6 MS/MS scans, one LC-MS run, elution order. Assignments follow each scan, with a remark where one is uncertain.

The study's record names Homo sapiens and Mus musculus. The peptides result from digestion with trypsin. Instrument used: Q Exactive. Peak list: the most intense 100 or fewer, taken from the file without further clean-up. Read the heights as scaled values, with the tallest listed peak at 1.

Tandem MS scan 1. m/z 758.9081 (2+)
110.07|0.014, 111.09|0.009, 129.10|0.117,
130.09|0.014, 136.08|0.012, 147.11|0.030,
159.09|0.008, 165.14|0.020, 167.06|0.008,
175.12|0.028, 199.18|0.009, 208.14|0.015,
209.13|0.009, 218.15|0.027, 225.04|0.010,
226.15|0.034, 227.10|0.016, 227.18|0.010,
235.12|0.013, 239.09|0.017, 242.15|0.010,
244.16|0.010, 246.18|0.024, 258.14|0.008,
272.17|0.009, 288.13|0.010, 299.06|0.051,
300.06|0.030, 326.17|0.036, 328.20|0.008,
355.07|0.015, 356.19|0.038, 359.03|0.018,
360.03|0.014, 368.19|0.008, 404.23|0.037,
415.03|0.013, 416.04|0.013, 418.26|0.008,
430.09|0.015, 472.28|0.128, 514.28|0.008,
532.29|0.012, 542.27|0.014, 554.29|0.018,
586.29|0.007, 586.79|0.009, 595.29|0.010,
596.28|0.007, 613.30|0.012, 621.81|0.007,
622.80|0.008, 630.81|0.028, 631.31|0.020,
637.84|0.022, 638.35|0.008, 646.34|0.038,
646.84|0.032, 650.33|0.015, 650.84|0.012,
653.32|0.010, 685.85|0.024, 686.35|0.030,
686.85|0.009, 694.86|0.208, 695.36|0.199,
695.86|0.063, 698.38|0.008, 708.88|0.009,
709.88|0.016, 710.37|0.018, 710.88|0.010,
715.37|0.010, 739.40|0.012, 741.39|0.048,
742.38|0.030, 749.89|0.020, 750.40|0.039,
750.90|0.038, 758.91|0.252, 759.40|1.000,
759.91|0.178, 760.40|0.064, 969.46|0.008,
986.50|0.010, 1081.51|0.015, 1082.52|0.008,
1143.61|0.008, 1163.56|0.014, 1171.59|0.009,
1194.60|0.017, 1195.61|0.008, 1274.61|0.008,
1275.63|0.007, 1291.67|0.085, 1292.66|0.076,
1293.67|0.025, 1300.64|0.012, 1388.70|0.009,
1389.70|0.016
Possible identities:
1. KPPLLNNADSVQAK + a sodium ion in place of a proton (+21.982 Da) (site open)	90%
Peak annotations:
| m/z | ion |
|---|---|
| 758.91 | parent^2+ |
| 694.86 | y(13)^2+ |
| 695.36 | y(13)^2+ isotope |
| 129.10 | y(1)-H2O |
| 1291.67 | y(12) |
| 1292.66 | y(12) isotope |
| 695.86 | y(13)^2+ 2nd isotope |
| 750.40 | parent-NH3^2+ |
| 750.90 | parent-NH3^2+ isotope |
| 646.34 | y(12)^2+ |
| 226.15 | b(2) |
| 646.84 | y(12)^2+ isotope |
| 147.11 | y(1) |
| 686.35 | y(13)-NH3^2+ |
| 218.15 | y(2) |
| 1293.67 | y(12) 2nd isotope |
| 685.85 | b(13)^2+ |
| 749.89 | parent-H2O^2+ |
| 1194.60 | y(11) |
| 650.33 | b(12)^2+ |
| 1081.51 | y(10) |
| 208.14 | b(2)-H2O |
| 130.09 | y(1)-NH3 |
| 650.84 | b(12)^2+ isotope |
| 1388.70 | y(13) |
| 1171.59 | b(11) |
| 209.13 | b(2)-NH3 |
| 1082.52 | y(10) isotope |
| 1143.61 | a(11) |
| 1195.61 | y(11) isotope |
| 328.20 | y(3)-H2O |

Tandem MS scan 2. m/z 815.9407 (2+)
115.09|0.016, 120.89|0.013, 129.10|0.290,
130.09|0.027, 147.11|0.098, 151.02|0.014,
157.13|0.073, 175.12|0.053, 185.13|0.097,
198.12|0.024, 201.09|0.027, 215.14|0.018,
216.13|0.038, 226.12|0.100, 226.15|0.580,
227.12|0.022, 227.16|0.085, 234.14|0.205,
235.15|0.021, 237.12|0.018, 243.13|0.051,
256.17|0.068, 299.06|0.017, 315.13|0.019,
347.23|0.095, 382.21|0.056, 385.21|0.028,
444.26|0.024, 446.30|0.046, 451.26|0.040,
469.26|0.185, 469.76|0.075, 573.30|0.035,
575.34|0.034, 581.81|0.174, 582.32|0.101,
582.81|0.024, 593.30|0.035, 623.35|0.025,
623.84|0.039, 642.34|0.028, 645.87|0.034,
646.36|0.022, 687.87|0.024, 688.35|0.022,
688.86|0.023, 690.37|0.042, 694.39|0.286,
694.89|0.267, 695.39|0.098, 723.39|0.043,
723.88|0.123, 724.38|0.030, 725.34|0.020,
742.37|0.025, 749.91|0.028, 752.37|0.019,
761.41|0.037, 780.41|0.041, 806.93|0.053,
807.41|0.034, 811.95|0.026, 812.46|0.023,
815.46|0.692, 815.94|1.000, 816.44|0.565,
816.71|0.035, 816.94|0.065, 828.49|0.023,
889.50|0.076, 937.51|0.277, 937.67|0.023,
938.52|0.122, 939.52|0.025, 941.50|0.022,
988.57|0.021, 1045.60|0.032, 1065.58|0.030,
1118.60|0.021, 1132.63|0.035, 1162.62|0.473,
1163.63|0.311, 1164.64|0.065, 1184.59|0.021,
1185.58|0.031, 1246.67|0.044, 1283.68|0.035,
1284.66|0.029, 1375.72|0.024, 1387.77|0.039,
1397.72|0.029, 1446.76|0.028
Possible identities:
1. ALAENSGVKAN(deam)EVISK	90%
Calculated monoisotopic mass: 1629.8574 Da
Backbone bonds with an ion: 15 of 15
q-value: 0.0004
Peak annotations:
| m/z | ion |
|---|---|
| 815.94 | parent^2+ |
| 816.44 | parent^2+ isotope |
| 129.10 | y(1)-H2O |
| 234.14 | y(2) |
| 723.88 | y(14)^2+ |
| 147.11 | y(1) |
| 185.13 | b(2) |
| 347.23 | y(3) |
| 889.50 | y(8) |
| 157.13 | a(2) |
| 256.17 | b(3) |
| 816.94 | parent^2+ 2nd isotope |
| 806.93 | parent-H2O^2+ |
| 446.30 | y(4) |
| 1246.67 | y(12) |
| 690.37 | y(6) |
| 780.41 | y(15)^2+ |
| 623.84 | y(12)^2+ |
| 216.13 | y(2)-H2O |
| 761.41 | y(7) |
| 593.30 | b(12)^2+ |
| 1132.63 | y(11) |
| 575.34 | y(5) |
| 807.41 | parent-NH3^2+ |
| 1045.60 | y(10) |
| 1185.58 | b(12) |
| 724.38 | y(14)^2+ isotope |
| 1284.66 | b(13) |
| 1397.72 | b(14) |
| 1446.76 | y(14) |
| 385.21 | b(4) |
| 130.09 | y(1)-NH3 |
| 742.37 | b(8) |
| 1375.72 | y(13) |
| 688.86 | y(13)^2+ isotope |
| 941.50 | b(10) |
| 688.35 | y(13)^2+ |
| 235.15 | y(2) isotope |
| 988.57 | y(9) |
| 725.34 | b(8)-NH3 |
| 315.13 | int AEN |

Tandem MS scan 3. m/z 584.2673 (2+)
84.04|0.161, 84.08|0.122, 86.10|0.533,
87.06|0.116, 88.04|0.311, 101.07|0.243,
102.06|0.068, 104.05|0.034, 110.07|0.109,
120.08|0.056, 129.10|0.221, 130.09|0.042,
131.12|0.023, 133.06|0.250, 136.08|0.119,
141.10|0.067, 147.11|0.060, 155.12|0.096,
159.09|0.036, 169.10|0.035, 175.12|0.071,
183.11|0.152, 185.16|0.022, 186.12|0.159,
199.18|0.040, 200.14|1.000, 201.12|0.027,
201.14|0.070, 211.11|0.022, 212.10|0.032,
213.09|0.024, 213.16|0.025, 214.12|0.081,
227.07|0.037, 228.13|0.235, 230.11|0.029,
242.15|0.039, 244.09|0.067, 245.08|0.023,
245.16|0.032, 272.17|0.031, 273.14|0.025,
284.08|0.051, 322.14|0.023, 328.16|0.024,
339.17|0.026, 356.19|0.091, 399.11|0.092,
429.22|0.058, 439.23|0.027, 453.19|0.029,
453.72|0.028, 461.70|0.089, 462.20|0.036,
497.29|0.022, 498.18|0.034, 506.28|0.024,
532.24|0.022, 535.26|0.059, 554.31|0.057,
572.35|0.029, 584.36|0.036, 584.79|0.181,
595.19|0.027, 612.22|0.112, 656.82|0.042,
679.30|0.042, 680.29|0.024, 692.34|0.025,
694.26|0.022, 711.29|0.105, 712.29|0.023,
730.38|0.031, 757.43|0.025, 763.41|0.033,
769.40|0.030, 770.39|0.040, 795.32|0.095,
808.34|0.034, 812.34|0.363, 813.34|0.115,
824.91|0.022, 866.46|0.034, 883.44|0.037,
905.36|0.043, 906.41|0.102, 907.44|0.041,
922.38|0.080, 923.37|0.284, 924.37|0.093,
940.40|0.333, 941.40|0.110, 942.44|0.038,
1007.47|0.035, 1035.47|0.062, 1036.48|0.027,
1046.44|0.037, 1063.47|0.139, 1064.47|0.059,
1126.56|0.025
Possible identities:
1. NLQTVNVDEN plus a sodium ion in place of a proton (+21.982 Da), site not determined	90%
Organism: Homo sapiens
Peak annotations:
| m/z | ion |
|---|---|
| 200.14 | a(2) |
| 86.10 | immonium L/I |
| 812.34 | y(7) |
| 940.40 | y(8) |
| 923.37 | y(8)-NH3 |
| 133.06 | y(1) |
| 101.07 | immonium Q |
| 228.13 | b(2) |
| 84.04 | immonium E-H2O |
| 186.12 | int VN-CO |
| 183.11 | int TV-H2O |
| 87.06 | a(1) |
| 813.34 | y(7) isotope |
| 612.22 | y(5) |
| 941.40 | y(8) isotope |
| 711.29 | y(6) |
| 795.32 | y(7)-NH3 |
| 924.37 | y(8)-NH3 isotope |
| 399.11 | y(3) |
| 356.19 | b(3) |
| 214.12 | int VN |
| 922.38 | y(8)-H2O |
| 201.14 | a(2) isotope |
| 102.06 | immonium E |
| 244.09 | y(2)-H2O |
| 1035.47 | b(9) |
| 242.15 | int LQ |
| 1007.47 | a(9) |
| 498.18 | y(4) |
| 212.10 | int QT-H2O |
| 230.11 | int QT |
| 201.12 | int TV |
| 595.19 | y(5)-NH3 |
| 1036.48 | b(9) isotope |
| 439.23 | b(4)-H2O |
| 339.17 | b(3)-NH3 |
| 245.08 | y(2)-NH3 |
| 712.29 | y(6) isotope |
| 211.11 | b(2)-NH3 |
| 694.26 | y(6)-NH3 |

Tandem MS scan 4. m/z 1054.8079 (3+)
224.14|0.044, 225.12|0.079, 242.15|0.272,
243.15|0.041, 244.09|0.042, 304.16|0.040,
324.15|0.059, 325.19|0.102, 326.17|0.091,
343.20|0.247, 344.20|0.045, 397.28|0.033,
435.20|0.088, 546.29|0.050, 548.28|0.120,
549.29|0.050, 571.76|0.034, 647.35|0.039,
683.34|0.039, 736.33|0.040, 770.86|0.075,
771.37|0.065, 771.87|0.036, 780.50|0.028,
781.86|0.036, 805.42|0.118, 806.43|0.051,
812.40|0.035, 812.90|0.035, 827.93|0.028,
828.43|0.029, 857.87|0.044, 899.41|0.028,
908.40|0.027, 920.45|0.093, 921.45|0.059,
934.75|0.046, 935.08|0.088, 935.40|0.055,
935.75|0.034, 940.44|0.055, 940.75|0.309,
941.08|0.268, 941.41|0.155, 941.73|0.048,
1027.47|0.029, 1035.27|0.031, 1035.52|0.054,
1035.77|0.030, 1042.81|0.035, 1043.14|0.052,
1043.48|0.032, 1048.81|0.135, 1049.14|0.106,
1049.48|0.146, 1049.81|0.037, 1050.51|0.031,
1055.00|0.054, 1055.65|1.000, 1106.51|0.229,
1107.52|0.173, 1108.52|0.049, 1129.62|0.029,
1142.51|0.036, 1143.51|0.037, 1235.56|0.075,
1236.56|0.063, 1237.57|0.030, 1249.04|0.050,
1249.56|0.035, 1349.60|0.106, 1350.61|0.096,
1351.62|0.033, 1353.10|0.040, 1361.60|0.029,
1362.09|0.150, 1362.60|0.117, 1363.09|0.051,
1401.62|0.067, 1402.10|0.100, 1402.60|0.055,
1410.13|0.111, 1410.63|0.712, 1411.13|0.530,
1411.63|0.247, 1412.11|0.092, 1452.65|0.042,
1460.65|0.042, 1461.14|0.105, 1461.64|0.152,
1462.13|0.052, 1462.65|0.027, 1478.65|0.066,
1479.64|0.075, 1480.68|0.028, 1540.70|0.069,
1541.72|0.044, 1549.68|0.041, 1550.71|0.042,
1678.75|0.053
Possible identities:
1. QLTPPEGSSKSEQ(deam)DQAENEGEDSAVLMER	70%
2. QLTPPEGSSKSEQDQ(deam)AENEGEDSAVLMER	15%
Localization is not certain.
Peak annotations, assuming the first:
| m/z | ion |
|---|---|
| 1410.63 | y(26)^2+ |
| 1411.13 | y(26)^2+ isotope |
| 242.15 | b(2) |
| 1411.63 | y(26)^2+ 2nd isotope |
| 343.20 | b(3) |
| 1106.51 | y(10) |
| 1107.52 | y(10) isotope |
| 1461.64 | y(27)^2+ isotope |
| 1362.09 | y(25)^2+ |
| 1049.48 | parent-H2O^3+ 2nd isotope |
| 1048.81 | parent-H2O^3+ |
| 548.28 | y(4) |
| 805.42 | y(7) |
| 1362.60 | y(25)^2+ isotope |
| 1349.60 | y(12) |
| 1049.14 | parent-H2O^3+ isotope |
| 1461.14 | y(27)^2+ |
| 325.19 | b(3)-H2O |
| 1402.10 | y(26)-NH3^2+ |
| 1350.61 | y(12) isotope |
| 920.45 | y(8) |
| 326.17 | b(3)-NH3 |
| 435.20 | y(3) |
| 225.12 | b(2)-NH3 |
| 1235.56 | y(11) |
| 1479.64 | y(13) isotope |
| 1401.62 | y(26)-H2O^2+ |
| 1478.65 | y(13) |
| 1236.56 | y(11) isotope |
| 324.15 | int PPE |
| 921.45 | y(8) isotope |
| 1402.60 | y(26)-NH3^2+ isotope |
| 1462.13 | y(27)^2+ 2nd isotope |
| 806.43 | y(7) isotope |
| 1363.09 | y(25)^2+ 2nd isotope |
| 549.29 | y(4) isotope |
| 1249.04 | y(23)^2+ |
| 1108.52 | y(10) 2nd isotope |
| 344.20 | int VLM |
| 224.14 | b(2)-H2O |
| 1460.65 | y(13)-H2O |
| 244.09 | int DQ |
| 243.15 | b(2) isotope |
| 1549.68 | y(14) |
| 304.16 | y(2) |
| 647.35 | y(5) |
| 1049.81 | parent-H2O^3+ 3rd isotope |
| 1351.62 | y(12) 2nd isotope |
| 1237.57 | y(11) 2nd isotope |
| 1462.65 | y(27)^2+ 3rd isotope |

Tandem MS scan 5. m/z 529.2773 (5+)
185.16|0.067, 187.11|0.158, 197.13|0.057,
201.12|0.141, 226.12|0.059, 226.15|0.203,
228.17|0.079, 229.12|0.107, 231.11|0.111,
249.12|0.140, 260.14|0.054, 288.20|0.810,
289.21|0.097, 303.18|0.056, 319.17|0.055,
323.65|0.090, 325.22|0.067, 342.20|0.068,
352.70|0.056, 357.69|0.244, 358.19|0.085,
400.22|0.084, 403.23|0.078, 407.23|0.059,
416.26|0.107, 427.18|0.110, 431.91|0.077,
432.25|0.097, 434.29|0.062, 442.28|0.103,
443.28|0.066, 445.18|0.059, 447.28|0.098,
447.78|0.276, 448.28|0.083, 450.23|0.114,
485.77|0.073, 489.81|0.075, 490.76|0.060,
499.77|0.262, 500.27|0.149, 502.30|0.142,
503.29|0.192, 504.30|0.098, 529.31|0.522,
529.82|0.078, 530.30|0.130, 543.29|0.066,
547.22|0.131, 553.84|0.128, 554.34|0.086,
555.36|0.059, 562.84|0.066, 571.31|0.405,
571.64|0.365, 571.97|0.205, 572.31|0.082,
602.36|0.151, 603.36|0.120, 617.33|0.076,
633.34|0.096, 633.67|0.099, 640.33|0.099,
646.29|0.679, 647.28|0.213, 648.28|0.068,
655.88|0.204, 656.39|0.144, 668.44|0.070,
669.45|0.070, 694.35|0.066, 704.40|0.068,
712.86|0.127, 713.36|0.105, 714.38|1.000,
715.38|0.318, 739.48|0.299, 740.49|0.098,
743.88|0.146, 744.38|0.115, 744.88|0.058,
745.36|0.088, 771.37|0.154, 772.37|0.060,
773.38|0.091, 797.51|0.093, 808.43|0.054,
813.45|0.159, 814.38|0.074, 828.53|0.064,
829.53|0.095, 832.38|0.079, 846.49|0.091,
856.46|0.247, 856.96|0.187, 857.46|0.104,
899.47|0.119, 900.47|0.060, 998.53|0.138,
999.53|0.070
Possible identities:
1. MKGN(deam)VDISAPKIEGEMQVPDVDIR	85%
Calculated monoisotopic mass: 2641.3091 Da
Backbone bonds with an ion: 8 of 23
Organism: Homo sapiens
Peak annotations:
| m/z | ion |
|---|---|
| 714.38 | y(6) |
| 288.20 | y(2) |
| 646.29 | b(6) |
| 715.38 | y(6) isotope |
| 357.69 | y(6)^2+ |
| 647.28 | b(6) isotope |
| 813.45 | y(7) |
| 502.30 | y(4) |
| 712.86 | b(14)-NH3^2+ |
| 427.18 | int PDVD |
| 713.36 | b(14)-NH3^2+ isotope |
| 289.21 | y(2) isotope |
| 323.65 | b(6)^2+ |
| 358.19 | y(6)^2+ isotope |
| 400.22 | int KGN(deam)V |
| 403.23 | y(3) |
| 617.33 | y(5) |
| 648.28 | b(6) 2nd isotope |
| 407.23 | y(7)^2+ |
| 260.14 | b(2) |

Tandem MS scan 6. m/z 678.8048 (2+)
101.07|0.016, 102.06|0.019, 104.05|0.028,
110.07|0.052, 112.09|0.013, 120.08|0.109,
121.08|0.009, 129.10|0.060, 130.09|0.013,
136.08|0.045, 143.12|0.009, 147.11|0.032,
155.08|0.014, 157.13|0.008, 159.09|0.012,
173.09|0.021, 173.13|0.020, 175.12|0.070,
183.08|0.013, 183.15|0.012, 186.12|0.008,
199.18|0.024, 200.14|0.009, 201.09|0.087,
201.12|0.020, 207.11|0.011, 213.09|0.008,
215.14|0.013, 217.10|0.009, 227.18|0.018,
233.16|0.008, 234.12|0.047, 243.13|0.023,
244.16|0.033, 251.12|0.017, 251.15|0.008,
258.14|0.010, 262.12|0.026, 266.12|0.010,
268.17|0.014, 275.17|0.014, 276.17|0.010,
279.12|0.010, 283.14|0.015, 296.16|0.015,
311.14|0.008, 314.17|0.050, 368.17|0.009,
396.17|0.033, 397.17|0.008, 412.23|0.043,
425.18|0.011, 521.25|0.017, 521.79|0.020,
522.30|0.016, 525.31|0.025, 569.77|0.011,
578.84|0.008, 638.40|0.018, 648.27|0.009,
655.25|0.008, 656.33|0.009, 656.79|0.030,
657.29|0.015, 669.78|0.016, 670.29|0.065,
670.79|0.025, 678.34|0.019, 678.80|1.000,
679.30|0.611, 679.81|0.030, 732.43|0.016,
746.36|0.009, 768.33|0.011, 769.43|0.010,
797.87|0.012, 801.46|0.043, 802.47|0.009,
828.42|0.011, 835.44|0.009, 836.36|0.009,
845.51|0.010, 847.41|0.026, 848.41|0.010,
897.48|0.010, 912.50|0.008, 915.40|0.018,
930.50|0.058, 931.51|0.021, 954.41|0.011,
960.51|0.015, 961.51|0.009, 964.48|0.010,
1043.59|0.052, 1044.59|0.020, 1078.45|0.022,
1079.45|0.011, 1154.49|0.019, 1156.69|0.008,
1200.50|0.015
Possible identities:
1. NFYFLEMNTR plus a sodium ion in place of a proton (+21.982 Da), site not determined	35%
Peak annotations:
| m/z | ion |
|---|---|
| 678.80 | parent^2+ |
| 679.30 | parent^2+ isotope |
| 120.08 | immonium F |
| 175.12 | y(1) |
| 670.29 | parent-NH3^2+ |
| 234.12 | a(2) |
| 136.08 | immonium Y |
| 679.81 | parent^2+ 2nd isotope |
| 104.05 | immonium M |
| 262.12 | b(2) |
| 670.79 | parent-NH3^2+ isotope |
| 1078.45 | y(8)-NH3 |
| 915.40 | y(7)-NH3 |
| 521.25 | y(4) |
| 112.09 | immonium R-NH3 |
| 425.18 | b(3) |
| 1079.45 | y(8)-NH3 isotope |
| 768.33 | y(6)-NH3 |
| 276.17 | y(2) |
| 836.36 | b(6) |
| 121.08 | immonium F isotope |
| 655.25 | y(5)-NH3 |